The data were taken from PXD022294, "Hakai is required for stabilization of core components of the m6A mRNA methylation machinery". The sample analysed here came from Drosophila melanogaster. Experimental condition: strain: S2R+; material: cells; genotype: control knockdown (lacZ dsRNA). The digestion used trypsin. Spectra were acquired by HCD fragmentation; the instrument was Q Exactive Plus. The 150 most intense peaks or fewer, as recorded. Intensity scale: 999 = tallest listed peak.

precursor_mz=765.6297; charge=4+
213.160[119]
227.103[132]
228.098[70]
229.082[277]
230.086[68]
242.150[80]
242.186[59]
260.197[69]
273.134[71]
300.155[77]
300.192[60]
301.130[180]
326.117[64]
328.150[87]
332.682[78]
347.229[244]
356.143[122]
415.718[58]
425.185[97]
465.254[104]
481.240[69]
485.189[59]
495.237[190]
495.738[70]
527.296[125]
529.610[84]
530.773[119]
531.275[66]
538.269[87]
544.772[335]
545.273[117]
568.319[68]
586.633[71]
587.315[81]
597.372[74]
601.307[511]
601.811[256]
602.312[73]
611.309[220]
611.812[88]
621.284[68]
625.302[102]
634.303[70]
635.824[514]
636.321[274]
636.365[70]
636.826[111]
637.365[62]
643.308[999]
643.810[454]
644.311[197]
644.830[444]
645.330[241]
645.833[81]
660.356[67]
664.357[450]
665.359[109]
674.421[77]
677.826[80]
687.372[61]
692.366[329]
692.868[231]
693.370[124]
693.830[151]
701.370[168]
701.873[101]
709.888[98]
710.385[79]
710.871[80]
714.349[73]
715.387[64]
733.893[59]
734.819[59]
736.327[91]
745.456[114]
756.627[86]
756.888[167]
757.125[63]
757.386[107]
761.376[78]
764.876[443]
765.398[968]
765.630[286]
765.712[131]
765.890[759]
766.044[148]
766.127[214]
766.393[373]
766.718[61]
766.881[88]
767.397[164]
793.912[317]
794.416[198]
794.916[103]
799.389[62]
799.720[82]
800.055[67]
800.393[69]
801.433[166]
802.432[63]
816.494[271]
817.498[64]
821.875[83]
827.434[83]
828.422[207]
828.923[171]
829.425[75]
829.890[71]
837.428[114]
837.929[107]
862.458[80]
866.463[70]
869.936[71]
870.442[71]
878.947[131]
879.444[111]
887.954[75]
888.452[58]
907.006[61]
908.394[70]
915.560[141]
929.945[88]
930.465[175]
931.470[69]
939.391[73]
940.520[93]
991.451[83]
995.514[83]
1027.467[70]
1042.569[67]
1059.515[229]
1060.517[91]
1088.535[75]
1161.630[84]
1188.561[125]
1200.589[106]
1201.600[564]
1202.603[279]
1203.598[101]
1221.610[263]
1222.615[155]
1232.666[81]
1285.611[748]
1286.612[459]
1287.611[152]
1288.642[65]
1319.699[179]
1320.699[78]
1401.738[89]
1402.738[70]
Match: HYILHPC[+125.0477]VISLQGSTPEEEGM[+15.9949]HISLK
Estimated confidence: 0.99
PTMs: N-ethylmaleimide on C7 and oxidation on M21 | Matched intensity: 63% | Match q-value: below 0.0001 | Source protein: Intermembrane lipid transfer protein Vps13 (Vps13, A1Z713) | Position in protein: 1695-1720 | Order not fixed by the main ion series: H1-Y2, P6-C7, Q12-G13, G20-M21, H22-I23, L25-K26
Fragment matches:
m/z 643.308: y11^2
m/z 1285.611: y11
m/z 635.824: b10-H2O^2
m/z 601.307: b9^2
m/z 1286.612: y11+i
m/z 643.810: y11^2+i
m/z 664.357: b5
m/z 644.830: b10^2
m/z 544.772: b8^2
m/z 692.366: b11-H2O^2
m/z 793.912: b13^2
m/z 765.630: parent^4
m/z 636.321: b10-H2O^2+i
m/z 1221.610: y11-CH4SO
m/z 601.811: b9^2+i
m/z 347.229: y3
m/z 645.330: b10^2+i
m/z 692.868: b11-H2O^2+i
m/z 1059.515: y9
m/z 611.309: y11-CH4SO^2
m/z 828.422: b14-H2O^2
m/z 794.416: b13^2+i
m/z 644.311: y11^2+2i
m/z 495.237: b7^2
m/z 301.130: b2
m/z 930.465: y8
m/z 828.923: b14-H2O^2+i
m/z 701.370: b11^2
m/z 756.888: b12-NH3^2
m/z 801.433: y7
m/z 1222.615: y11-CH4SO+i
m/z 1287.611: y11+2i
m/z 693.830: y12^2
m/z 227.103: PE internal
m/z 878.947: b15-H2O^2
m/z 1188.561: y10
m/z 527.296: b4
m/z 693.370: b11-H2O^2+2i
m/z 356.143: PEE internal
m/z 213.160: VI internal
m/z 545.273: b8^2+i
m/z 837.428: b14^2
m/z 879.444: b15-H2O^2+i
m/z 636.826: b10-H2O^2+2i
m/z 665.359: b5+i
m/z 837.929: b14^2+i
m/z 757.386: b12-NH3^2+i
m/z 794.916: b13^2+2i
m/z 625.302: PC[+125.0477]VIS internal
m/z 701.873: b11^2+i
m/z 425.185: PC[+125.0477]V internal
m/z 1060.517: y9+i
m/z 1401.738: b11
m/z 611.812: y11-CH4SO^2+i
m/z 929.945: y17^2
m/z 538.269: PC[+125.0477]VI internal
m/z 328.150: TPE internal
m/z 529.610: b13^3
m/z 995.514: y9-CH4SO
m/z 799.720: y21^3+i
m/z 645.833: b10^2+2i
m/z 242.150: LQ internal
m/z 332.682: b5^2
m/z 761.376: parent-NH3^4
m/z 887.954: b15^2
m/z 1088.535: b8
m/z 829.425: b14-H2O^2+2i
m/z 597.372: y5
m/z 602.312: b9^2+2i
m/z 829.890: y15^2
m/z 273.134: a2
m/z 634.303: y11-H2O^2
m/z 1402.738: b11+i
m/z 636.365: a5
m/z 495.738: b7^2+i
m/z 800.393: y21^3+3i
m/z 260.197: y2
m/z 931.470: y8+i
m/z 800.055: y21^3+2i
m/z 1288.642: b10
m/z 326.117: PC[+125.0477] internal
m/z 802.432: y7+i
m/z 799.389: y21^3
m/z 300.192: VIS internal
m/z 485.189: PEEE internal
m/z 242.186: y2-H2O
m/z 888.452: b15^2+i